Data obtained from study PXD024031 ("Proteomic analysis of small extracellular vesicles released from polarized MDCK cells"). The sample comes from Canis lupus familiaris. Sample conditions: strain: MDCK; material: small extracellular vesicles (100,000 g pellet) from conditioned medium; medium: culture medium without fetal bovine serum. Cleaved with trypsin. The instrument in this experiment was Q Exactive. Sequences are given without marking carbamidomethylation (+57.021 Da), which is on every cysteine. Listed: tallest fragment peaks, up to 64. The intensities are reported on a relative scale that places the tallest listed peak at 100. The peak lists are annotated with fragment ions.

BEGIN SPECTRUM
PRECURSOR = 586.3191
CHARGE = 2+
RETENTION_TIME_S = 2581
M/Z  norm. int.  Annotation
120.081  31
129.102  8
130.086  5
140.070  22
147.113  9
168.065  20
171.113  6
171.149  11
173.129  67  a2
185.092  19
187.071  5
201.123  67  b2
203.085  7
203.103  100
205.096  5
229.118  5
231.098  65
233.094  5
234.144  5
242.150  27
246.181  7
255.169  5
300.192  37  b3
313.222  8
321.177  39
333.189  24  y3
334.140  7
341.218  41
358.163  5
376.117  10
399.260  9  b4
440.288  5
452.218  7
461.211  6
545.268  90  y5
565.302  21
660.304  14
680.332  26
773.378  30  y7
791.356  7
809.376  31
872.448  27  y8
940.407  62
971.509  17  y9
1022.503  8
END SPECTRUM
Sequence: SIVVIDPDTGR (99%)
Formula: C50H86N14O18 | Calculated mass: 1170.6245 Da | Mass error: -0.7 ppm | Matched intensity: 36% | Cleavages seen: 5 of 10 | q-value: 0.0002 | Order not shown by the fragments: S1-I2, I5-D6, P7-D8, T9-R11
Probable co-eluting peptide: TEMEDLMSSK [z=2] - 147.113 = y1; 231.098 = b2; 234.144 = y2; 321.177 = y3; 452.218 = y4; 565.302 = y5; 680.332 = y6; 809.376 = y7; 940.407 = y8